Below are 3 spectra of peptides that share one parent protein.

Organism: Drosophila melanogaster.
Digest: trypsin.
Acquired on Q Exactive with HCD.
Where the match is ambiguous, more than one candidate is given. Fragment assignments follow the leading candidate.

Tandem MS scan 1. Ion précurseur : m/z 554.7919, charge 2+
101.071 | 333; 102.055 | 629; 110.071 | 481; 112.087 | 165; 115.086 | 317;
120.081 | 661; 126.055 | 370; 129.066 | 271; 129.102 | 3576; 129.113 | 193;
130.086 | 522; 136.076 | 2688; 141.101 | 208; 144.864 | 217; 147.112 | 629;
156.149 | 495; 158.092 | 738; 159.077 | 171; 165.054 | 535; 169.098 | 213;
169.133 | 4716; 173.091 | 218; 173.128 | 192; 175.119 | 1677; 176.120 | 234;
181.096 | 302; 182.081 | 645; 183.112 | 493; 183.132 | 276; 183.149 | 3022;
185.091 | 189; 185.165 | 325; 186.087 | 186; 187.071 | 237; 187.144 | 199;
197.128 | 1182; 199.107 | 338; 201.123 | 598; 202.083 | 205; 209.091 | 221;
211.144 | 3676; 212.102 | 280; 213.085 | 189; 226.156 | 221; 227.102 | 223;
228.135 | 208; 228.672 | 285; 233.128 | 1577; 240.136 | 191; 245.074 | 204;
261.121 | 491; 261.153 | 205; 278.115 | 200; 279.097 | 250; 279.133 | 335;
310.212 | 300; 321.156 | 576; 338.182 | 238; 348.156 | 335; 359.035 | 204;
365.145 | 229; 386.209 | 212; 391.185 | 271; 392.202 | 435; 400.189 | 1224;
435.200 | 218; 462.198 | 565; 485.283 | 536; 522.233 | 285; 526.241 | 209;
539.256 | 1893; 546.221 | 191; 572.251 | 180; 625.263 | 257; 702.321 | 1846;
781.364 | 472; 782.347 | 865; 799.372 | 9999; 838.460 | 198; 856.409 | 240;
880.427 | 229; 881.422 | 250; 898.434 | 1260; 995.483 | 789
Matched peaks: 799.372 = y6 | 169.133 = internal PV-28 | 211.144 = b2 | 183.149 = a2 | 136.076 = imm. Y | 539.256 = y4 | 702.321 = y5 | 175.119 = y1 | 233.128 = internal PY-28 | 898.434 = y7 | 400.189 = y6^2 | 197.128 = internal PV | 782.347 = y6-17 | 995.483 = y8 | 158.092 = y1-17 | 321.156 = y2-17 | 462.198 = internal PYSN | 261.121 = internal PY | 781.364 = y6-18 | 348.156 = internal PYS | 310.212 = b3 | 522.233 = y4-17 | 391.185 = y6-18^2 | 625.263 = internal PYSNY | 338.182 = y2 | 365.145 = internal YSN | 880.427 = y7-18 | 435.200 = y3-17 | 202.083 = internal SN | 278.115 = internal NY | 129.113 = imm. R | 112.087 = imm. R-17
Match: IPVPYSNYR (prob. 99%)

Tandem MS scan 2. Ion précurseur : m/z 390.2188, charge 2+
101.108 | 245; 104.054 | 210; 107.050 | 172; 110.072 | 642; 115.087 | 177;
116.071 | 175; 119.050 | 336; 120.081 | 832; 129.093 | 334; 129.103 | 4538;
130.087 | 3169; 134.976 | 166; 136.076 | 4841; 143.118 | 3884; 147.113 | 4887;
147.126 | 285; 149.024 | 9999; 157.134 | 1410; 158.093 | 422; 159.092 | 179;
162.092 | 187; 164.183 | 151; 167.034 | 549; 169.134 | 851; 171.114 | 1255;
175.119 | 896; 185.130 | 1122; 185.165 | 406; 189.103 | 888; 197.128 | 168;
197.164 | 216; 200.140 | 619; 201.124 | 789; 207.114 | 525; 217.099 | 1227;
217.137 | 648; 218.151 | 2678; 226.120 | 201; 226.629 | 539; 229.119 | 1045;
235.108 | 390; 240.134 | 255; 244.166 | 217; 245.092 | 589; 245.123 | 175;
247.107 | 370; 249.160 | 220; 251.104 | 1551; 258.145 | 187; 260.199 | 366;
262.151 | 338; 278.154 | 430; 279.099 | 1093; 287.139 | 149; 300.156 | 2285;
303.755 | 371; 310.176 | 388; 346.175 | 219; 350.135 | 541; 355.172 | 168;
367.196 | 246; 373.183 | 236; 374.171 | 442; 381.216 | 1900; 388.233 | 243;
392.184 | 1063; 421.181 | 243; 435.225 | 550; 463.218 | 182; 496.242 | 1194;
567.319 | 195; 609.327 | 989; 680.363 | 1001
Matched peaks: 147.113 = y1 | 136.076 = imm. Y | 129.103 = y1-18 | 143.118 = a2 | 130.087 = y1-17 | 218.151 = y2 | 300.156 = internal ALD | 381.216 = y3 | 171.114 = b2 | 496.242 = y4 | 392.184 = internal LDY | 680.363 = y6 | 609.327 = y5 | 201.124 = y2-17 | 200.140 = y2-18 | 350.135 = internal DYA | 101.108 = imm. K | 463.218 = internal ALDY
Match: VALDYAK (prob. 99%)

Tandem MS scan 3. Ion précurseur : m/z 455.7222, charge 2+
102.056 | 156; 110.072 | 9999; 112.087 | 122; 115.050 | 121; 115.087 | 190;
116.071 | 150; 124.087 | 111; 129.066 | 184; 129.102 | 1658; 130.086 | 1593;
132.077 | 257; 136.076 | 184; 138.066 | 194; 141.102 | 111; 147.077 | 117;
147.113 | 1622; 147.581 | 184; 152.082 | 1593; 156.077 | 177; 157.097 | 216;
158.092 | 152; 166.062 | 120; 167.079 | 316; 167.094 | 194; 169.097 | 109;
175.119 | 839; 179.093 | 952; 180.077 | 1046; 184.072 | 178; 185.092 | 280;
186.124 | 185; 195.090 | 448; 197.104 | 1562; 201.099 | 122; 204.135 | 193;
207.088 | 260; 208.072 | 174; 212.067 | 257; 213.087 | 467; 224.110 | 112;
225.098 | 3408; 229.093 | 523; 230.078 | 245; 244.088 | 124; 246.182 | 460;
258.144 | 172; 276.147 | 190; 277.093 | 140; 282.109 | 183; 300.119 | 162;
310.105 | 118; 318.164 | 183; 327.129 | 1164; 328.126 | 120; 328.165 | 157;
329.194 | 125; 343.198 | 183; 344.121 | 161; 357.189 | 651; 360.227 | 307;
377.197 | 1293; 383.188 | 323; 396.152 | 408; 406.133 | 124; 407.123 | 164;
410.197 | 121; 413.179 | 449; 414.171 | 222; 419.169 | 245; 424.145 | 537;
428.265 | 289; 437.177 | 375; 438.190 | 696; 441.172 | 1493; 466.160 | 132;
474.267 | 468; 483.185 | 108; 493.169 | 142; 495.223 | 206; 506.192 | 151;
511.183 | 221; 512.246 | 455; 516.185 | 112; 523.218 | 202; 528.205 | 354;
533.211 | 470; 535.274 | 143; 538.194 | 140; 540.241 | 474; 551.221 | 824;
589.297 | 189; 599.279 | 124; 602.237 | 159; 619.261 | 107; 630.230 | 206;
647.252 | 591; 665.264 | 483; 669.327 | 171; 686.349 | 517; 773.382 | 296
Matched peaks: 110.072 = imm. H | 225.098 = b2 | 129.102 = y1-18 | 147.113 = y1 | 130.086 = y1-17 | 197.104 = a2 | 441.172 = internal PDNN | 327.129 = internal PDN | 551.221 = b5 | 647.252 = b6-18 | 229.093 = internal NN | 686.349 = y6 | 665.264 = b6 | 540.241 = internal PDNNV | 533.211 = b5-18 | 474.267 = y4 | 213.087 = internal PD | 246.182 = y2 | 437.177 = b4 | 360.227 = y3 | 773.382 = y7 | 185.092 = internal SP | 207.088 = b2-18 | 230.078 = internal DN | 419.169 = b4-18 | 157.097 = internal SP-28 | 589.297 = y5 | 282.109 = internal SPD-18 | 343.198 = y3-17 | 669.327 = y6-17 | 300.119 = internal SPD | 344.121 = internal DNN | 201.099 = internal NN-28
Match: HSPDNNVK (prob. 99%)

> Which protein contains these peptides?
Alpha-mannosidase (LManII, Q8IPB7).

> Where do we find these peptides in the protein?
HSPDNNVK (266-273), VALDYAK (437-443), IPVPYSNYR (520-528).

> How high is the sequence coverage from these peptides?
2% coverage, from 24 of 1080 residues.